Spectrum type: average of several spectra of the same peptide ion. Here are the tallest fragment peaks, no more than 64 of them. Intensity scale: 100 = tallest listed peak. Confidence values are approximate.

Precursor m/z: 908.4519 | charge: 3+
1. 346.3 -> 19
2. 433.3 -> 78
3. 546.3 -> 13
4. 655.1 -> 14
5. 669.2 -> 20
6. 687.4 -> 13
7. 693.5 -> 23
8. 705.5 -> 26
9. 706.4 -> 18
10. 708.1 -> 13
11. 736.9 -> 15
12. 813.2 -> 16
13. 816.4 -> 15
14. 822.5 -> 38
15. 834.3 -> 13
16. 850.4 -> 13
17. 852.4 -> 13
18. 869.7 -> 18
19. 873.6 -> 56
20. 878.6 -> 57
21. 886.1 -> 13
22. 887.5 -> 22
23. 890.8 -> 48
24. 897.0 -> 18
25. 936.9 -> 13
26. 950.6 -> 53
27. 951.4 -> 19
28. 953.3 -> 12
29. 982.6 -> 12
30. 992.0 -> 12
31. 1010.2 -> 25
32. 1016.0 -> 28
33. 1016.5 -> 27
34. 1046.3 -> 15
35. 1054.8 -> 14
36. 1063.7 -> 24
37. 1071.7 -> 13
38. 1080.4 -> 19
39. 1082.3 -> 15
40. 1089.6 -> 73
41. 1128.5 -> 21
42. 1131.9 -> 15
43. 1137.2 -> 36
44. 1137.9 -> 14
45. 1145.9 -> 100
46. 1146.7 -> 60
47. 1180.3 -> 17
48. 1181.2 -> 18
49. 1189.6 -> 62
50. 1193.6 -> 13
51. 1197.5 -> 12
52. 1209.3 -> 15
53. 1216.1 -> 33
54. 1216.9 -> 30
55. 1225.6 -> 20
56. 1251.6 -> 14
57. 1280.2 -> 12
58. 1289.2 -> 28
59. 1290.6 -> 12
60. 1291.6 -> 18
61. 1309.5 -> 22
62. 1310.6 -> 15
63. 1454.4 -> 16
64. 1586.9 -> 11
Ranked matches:
1. LSSSSGSVFTENLYSTIQEFLSAQK, probability 99%
Formula: C120H187N29O43
Theoretical neutral mass: 2722.3338 Da
From protein: Calnexin-independence factor 1 (cif1, O59792)
Position in protein: 113-137
Fragment annotation:
- 346.3: y3
- 433.3: y4
- 546.3: y5
- 687.4: b8-H2O
- 693.5: y6
- 705.5: b8
- 708.1: y12 2+
- 736.9: b14 2+
- 822.5: y7
- 852.4: b9
- 878.6: b17-H2O 2+
- 886.1: y15 2+
- 887.5: b17 2+
- 936.9: y16 2+
- 950.6: y8
- 951.4: y8 M+1
- 1010.2: y17 2+
- 1016.0: b19 2+
- 1063.7: y9
- 1089.6: b20 2+
- 1131.9: y20 2+
- 1137.2: b21-H2O 2+
- 1145.9: b21 2+
- 1189.6: b22 2+
- 1216.1: b23-H2O 2+
- 1280.2: b24-H2O 2+
- 1289.2: b24 2+

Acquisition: The material is from Schizosaccharomyces pombe. The method of fragmentation was CID. Expect fragment mass errors of up to 0.5 m/z.